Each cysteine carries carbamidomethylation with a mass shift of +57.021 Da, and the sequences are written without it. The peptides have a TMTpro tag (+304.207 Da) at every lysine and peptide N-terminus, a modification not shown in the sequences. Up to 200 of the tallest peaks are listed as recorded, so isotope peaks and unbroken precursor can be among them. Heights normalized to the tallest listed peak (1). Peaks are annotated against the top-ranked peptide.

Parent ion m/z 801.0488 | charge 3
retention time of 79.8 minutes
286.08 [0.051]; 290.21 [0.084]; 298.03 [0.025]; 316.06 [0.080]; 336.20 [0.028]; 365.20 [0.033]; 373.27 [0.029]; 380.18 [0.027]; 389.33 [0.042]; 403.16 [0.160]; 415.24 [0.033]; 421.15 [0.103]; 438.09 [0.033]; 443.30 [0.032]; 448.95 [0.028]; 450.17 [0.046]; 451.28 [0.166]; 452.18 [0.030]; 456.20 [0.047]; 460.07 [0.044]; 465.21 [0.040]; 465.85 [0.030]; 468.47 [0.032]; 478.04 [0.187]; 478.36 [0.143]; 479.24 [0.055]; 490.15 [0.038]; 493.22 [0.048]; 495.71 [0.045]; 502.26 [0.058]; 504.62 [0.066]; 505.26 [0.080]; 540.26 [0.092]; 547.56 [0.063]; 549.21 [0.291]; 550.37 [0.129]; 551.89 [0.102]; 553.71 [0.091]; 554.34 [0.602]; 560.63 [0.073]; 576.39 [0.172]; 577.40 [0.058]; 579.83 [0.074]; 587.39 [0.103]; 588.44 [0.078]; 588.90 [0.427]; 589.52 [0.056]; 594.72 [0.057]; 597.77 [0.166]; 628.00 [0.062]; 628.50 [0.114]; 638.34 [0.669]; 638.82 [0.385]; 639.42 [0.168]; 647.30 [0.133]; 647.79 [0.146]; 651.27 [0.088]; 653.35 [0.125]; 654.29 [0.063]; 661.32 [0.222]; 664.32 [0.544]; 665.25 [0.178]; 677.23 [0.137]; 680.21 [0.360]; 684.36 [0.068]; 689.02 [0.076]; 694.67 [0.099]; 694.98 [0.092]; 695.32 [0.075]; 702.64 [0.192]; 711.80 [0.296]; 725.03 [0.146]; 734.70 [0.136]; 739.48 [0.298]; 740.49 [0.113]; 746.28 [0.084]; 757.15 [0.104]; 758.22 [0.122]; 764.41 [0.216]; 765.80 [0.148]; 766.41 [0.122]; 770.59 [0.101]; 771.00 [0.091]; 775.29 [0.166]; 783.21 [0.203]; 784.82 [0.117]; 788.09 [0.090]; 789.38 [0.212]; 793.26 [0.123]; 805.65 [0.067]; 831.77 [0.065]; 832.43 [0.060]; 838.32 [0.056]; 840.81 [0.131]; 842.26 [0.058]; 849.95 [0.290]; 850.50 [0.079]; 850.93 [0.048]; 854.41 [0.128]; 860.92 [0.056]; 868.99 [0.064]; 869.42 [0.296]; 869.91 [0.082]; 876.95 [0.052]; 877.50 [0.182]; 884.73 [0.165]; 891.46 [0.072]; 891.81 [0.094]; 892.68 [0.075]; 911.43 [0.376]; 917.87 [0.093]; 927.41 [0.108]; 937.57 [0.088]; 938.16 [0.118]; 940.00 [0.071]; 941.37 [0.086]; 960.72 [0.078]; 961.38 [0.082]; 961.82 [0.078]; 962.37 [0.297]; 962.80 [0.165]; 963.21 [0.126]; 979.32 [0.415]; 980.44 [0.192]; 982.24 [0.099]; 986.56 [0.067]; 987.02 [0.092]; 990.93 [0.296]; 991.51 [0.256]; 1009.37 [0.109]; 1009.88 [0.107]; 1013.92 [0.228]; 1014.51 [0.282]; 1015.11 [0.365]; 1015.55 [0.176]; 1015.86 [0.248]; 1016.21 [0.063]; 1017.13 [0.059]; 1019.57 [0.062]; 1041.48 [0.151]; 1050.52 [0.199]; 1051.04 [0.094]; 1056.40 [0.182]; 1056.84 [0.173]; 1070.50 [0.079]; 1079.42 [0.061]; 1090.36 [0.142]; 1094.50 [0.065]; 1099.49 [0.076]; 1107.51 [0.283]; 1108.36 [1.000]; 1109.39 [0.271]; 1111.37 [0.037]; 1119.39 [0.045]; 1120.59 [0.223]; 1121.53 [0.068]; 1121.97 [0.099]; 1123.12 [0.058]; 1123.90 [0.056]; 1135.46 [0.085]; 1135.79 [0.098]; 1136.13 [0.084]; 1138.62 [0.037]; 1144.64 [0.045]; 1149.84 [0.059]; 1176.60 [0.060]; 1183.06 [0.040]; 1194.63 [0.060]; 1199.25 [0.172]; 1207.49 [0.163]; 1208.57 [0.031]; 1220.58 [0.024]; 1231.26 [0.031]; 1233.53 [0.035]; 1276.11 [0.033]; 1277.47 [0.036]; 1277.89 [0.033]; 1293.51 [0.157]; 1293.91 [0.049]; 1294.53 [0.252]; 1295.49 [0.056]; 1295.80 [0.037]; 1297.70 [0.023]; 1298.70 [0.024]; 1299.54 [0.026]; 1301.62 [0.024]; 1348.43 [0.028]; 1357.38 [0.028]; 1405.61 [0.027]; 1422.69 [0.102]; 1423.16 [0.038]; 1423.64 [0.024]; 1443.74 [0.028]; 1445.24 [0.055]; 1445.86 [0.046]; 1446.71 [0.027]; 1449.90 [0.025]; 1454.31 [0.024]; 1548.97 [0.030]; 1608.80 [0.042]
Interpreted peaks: y2 at 290.21, y3 at 421.15, y4 at 478.04, y5 at 549.21, y6 at 664.32, y7 at 793.26, y8 at 979.32, y9 at 1108.36, y10 at 1207.49, y11 at 1294.53, y13 2+ at 746.28, y15 2+ at 831.77, b2 at 505.26, b3 at 576.39, b4 at 739.48, b5 at 854.41, b6 at 911.43, b8 at 1107.51, b9 at 1194.63, b9 2+ at 597.77, b11 at 1422.69, b11 2+ at 711.80, b12 at 1608.80, b13 2+ at 869.42, b16 2+ at 990.93, b17 2+ at 1056.40, y3-H2O at 403.16, y7-H2O at 775.29, y8-H2O at 961.38, b9-H2O at 1176.60, b9-H2O 2+ at 588.90, b10-H2O 2+ at 638.34, b8 2+ or y9 2+ at 554.34, b10 2+ or y6-NH3 at 647.30, y8-NH3 or b15 2+ at 962.37, y5 isotope at 550.37, b3 isotope at 577.40, y6 isotope at 665.25, b4 isotope at 740.49, y8 isotope at 980.44, y9 isotope at 1109.39, y10 isotope at 1208.57, y11 isotope at 1295.49
Suggested sequence: SIAYDGPVSVEWEDAGMDR, confident
Mods: only the fixed ones; Chemical formula: C98[13C]7H158N24[15N]2O36S; Precursor mass error: +0.7 ppm; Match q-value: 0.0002; Measured neutral mass: 2400.125 Da; Order not fixed by the main ion series: S1-I2, P7-V8, D18-R19

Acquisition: Sample source (organism): Streptomyces formicae. The sample: material: whole-cell biomass; medium: SFM agar; time: 5 days growth. Protease used: trypsin. Setup: Orbitrap Eclipse, CID. Low-resolution MS/MS; allow 0.5 m/z on fragment masses.